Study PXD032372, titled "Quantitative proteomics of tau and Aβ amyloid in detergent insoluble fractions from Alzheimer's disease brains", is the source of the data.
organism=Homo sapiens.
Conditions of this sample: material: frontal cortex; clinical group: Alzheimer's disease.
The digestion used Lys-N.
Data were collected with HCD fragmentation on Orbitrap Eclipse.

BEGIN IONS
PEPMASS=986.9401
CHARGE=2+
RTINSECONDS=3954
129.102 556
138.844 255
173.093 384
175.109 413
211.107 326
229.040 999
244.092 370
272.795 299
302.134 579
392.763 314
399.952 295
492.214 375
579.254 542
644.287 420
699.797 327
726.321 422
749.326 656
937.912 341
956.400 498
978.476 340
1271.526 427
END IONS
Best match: KM[+15.9949]TDSFTEQADQVTAEVG (confidence 0.90)
Chemical formula: C81H129N21O34S | Bond coverage: 7 of 17 | Measured neutral mass: 1971.866 Da | Residues the ladder does not order: K1-D4, T7-E8, Q9-Q12, T14-E16, V17-G18
Explained peaks: y2 +VG 175.109, b4 492.214, b5 +S 579.254, b6 +F 726.321, b8 +TE 956.400, b12++ 699.797, b13++ +V 749.326, int(TAE) 302.134